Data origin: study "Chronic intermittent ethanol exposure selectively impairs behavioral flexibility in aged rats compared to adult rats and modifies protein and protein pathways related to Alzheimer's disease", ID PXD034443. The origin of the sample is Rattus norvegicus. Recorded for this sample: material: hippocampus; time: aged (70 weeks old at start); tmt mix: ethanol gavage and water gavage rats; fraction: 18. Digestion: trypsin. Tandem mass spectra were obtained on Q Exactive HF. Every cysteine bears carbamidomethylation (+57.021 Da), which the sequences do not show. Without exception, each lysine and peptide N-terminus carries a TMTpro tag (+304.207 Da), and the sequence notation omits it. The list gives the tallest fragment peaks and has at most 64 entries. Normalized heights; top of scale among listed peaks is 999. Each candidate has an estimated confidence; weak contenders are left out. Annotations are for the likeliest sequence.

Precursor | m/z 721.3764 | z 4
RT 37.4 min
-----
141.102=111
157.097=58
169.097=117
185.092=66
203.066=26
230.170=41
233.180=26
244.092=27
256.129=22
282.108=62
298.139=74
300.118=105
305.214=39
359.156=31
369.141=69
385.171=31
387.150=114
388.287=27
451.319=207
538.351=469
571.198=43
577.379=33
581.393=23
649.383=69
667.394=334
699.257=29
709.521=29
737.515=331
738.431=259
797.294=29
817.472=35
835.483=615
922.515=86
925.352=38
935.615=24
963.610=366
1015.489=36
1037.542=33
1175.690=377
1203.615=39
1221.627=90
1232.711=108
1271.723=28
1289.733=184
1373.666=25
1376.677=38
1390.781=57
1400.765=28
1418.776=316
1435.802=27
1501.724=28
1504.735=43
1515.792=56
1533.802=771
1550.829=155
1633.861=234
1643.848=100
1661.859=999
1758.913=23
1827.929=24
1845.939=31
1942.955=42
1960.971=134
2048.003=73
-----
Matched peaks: 141.102: PA-CO internal | 157.097: PS-CO internal | 169.097: PA internal | 185.092: PS internal | 203.066: SD internal | 244.092: DQ internal | 256.129: SPA internal | 282.108: PSD-H2O internal | 298.139: PAE internal | 300.118: PSD internal | 305.214: cleaved tag | 385.171: SPAE internal | 387.150: PSDS internal | 451.319: y1 | 538.351: y2 | 571.198: PDGGED internal | 649.383: y3-H2O | 667.394: y3 | 709.521: a1 | 737.515: b1 | 738.431: y4 | 817.472: y5-H2O | 835.483: y5 | 922.515: y6 | 935.615: a3 | 963.610: b3 | 1037.542: y7 | 1175.690: b5 | 1203.615: y9-H2O | 1221.627: y9 | 1232.711: b6 | 1271.723: b7-H2O | 1289.733: b7 | 1390.781: a8 | 1400.765: b8-H2O | 1418.776: b8 | 1515.792: b9-H2O | 1533.802: b9 | 1633.861: a10 | 1643.848: b10-H2O | 1661.859: b10 | 1758.913: b11 | 1827.929: b12-H2O | 1845.939: b12 | 1942.955: b13-H2O | 1960.971: b13 | 2048.003: b14
Putative peptide: KPEPDGGEDQPSDSPAESK (confident, 99%)
Modifications: only the fixed ones
Elemental formula: C104[13C]21H199N25[15N]6O45
Explained intensity: 91%
Backbone bonds with an ion: 16 of 18
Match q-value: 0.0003
Species: Rattus norvegicus
Precursor neutral mass: 2881.476 Da